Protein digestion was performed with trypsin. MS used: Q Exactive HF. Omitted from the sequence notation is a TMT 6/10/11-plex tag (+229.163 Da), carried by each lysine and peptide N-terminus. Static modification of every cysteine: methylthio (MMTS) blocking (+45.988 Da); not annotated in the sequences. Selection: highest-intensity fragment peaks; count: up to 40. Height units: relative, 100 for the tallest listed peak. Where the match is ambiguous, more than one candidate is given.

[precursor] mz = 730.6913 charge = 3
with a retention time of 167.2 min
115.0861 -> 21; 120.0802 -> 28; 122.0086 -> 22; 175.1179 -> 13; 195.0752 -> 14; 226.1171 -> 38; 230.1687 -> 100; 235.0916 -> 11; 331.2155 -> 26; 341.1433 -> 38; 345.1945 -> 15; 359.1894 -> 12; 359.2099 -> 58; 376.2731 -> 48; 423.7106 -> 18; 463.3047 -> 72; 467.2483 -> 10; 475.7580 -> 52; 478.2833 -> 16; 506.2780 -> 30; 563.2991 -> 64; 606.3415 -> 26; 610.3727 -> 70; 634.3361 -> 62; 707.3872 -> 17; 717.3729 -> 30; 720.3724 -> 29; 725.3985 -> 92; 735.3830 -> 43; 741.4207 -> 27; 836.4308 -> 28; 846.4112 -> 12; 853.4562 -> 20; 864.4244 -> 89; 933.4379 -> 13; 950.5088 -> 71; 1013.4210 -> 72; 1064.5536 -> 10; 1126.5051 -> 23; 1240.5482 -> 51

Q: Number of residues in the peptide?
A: It contains 15 residues.

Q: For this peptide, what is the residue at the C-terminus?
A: Lysine, i.e. K.

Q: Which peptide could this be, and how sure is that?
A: EFGATECINPQDFSK (confidence 0.99)

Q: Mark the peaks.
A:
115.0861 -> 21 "unknown"; 120.0802 -> 28 "imm. F"; 122.0086 -> 22 "unknown"; 175.1179 -> 13 "unknown"; 195.0752 -> 14 "unknown"; 226.1171 -> 38 "int. PQ"; 230.1687 -> 100 "tag ion"; 235.0916 -> 11 "unknown"; 331.2155 -> 26 "a1+"; 341.1433 -> 38 "int. PQD"; 345.1945 -> 15 "unknown"; 359.1894 -> 12 "unknown"; 359.2099 -> 58 "b1+"; 376.2731 -> 48 "y1+"; 423.7106 -> 18 "unknown"; 463.3047 -> 72 "y2+"; 467.2483 -> 10 "y6-NH3++"; 475.7580 -> 52 "y6++"; 478.2833 -> 16 "a2+"; 506.2780 -> 30 "b2+"; 563.2991 -> 64 "b3+"; 606.3415 -> 26 "a4+"; 610.3727 -> 70 "y3+"; 634.3361 -> 62 "b4+"; 707.3872 -> 17 "y4-H2O+"; 717.3729 -> 30 "b5-H2O+"; 720.3724 -> 29 "unknown"; 725.3985 -> 92 "y4+"; 735.3830 -> 43 "b5+"; 741.4207 -> 27 "unknown"; 836.4308 -> 28 "y5-NH3+"; 846.4112 -> 12 "b6-H2O+"; 853.4562 -> 20 "y5+"; 864.4244 -> 89 "b6+"; 933.4379 -> 13 "unknown"; 950.5088 -> 71 "y6+"; 1013.4210 -> 72 "b7+"; 1064.5536 -> 10 "y7+"; 1126.5051 -> 23 "b8+"; 1240.5482 -> 51 "b9+"

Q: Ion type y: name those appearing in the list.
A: y1, y2, y3, y4, y5, y6 and y7.

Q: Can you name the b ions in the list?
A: b1, b2, b3, b4, b5, b6, b7, b8 and b9.

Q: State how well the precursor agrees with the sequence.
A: Calc. m/z 730.6919, error -0.8 ppm.